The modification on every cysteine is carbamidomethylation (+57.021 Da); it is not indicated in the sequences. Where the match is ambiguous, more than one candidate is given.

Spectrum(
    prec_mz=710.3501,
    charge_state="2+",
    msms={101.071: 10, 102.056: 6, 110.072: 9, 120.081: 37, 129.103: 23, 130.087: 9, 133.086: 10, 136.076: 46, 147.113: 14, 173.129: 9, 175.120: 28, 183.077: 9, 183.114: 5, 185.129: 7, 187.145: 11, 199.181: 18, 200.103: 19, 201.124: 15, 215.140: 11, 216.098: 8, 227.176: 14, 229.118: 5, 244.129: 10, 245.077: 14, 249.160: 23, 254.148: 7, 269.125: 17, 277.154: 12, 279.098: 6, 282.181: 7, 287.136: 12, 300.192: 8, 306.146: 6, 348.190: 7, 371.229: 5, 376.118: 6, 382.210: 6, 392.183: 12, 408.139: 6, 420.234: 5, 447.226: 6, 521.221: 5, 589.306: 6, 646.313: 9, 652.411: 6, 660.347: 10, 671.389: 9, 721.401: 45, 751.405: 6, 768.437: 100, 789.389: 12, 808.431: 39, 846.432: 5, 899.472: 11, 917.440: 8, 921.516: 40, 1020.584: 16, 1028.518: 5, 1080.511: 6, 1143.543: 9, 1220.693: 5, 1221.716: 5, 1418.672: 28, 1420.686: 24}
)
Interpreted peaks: y1 (175.120), y6 (671.389), y7 (768.437), y8 (899.472), y9 (1028.518), y10 (1143.543), b2 (277.154), b3 (392.183), b4 (521.221), y7-NH3 (751.405), a2 (249.160), int DEM (376.118), int YDE (408.139), immonium Q (101.071), immonium E (102.056), immonium Y (136.076)
Proposed sequence: LYDEMPPSALQR
Reliability: 99%
Mods: none
Elemental formula: C62H98N16O20S
Theoretical neutral mass: 1418.6864 Da
Matched intensity: 32%
Protein match: Plakophilin-3 (PKP3, Q9Y446)
Residues: 538-549
Organism: Homo sapiens
Precursor neutral mass: 1418.686 Da
Residues the ladder does not order: L1-Y2, P7-Q11

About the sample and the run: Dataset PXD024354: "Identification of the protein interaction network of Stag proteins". Sample from Homo sapiens. Cleaved with trypsin. Data acquired on Q Exactive. Where isotope peaks gave a fragment's charge, it was converted to its singly charged m/z.